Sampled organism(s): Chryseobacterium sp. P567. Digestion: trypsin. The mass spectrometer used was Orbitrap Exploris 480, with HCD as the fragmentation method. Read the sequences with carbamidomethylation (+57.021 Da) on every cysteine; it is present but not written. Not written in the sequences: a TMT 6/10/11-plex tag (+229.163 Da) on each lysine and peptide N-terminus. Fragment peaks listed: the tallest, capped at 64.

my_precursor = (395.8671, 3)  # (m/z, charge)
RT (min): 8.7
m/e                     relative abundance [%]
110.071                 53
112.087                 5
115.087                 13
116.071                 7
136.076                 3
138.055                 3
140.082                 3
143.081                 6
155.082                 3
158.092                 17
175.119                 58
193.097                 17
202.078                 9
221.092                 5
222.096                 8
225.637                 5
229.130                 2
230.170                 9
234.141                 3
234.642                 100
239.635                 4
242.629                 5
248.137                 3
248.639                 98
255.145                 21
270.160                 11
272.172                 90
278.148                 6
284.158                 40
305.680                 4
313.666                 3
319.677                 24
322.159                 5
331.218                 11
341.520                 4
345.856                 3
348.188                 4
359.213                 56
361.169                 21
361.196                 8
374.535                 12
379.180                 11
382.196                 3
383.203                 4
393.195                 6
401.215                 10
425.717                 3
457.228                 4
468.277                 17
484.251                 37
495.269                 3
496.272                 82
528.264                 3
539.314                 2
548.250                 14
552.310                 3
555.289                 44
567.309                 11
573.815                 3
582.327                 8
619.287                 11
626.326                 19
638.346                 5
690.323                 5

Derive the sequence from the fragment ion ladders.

From precursor m/z 395.8671 and charge 3+, the neutral mass comes to 1184.579 Da.

With water plus a proton (19.018) as the starting point, the y ladder from the C-terminus reads:
y1 175.119: +156.101 = R
y2 272.172: +97.053 = P
y3 401.215: +129.043 = E
y4 548.250: +147.035 = M(+15.99)
y5 619.287: +71.037 = A
y6 690.323: +71.036 = A
From the last y ion to the whole peptide (MH+): 495.26 = maybe E + H, after taking off the terminal +229.16; order not shown

Take a proton (1.007) as the start and read the b series from the N-terminus:
b1 359.213: +358.206 = E with the terminal +229.16
b2 496.272: +137.059 = H
b3 567.309: +71.037 = A
b4 638.346: +71.037 = A

So the match is EHAAM(+15.99)EPR, and its mass works out to 1184.581 Da.

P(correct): 99%
Peak identities: 110.071 [imm(H)] | 112.087 [imm(R-NH3)] | 115.087 [internal AA-CO] | 143.081 [internal AA] | 158.092 [y1-NH3] | 175.119 [y1] | 230.170 [whole tag] | 239.635 [b2-H2O(2+)] | 248.639 [b2(2+)] | 255.145 [y2-NH3] | 272.172 [y2] | 284.158 [b3(2+)] | 319.677 [b4(2+)] | 331.218 [a1] | 359.213 [b1] | 374.535 [parent-CH4SO(3+)] | 383.203 [y3-H2O] | 393.195 [b5(2+)] | 401.215 [y3] | 468.277 [a2] | 484.251 [y4-CH4SO] | 496.272 [b2] | 539.314 [a3] | 548.250 [y4] | 555.289 [y5-CH4SO] | 567.309 [b3] | 619.287 [y5] | 626.326 [y6-CH4SO] | 638.346 [b4] | 690.323 [y6]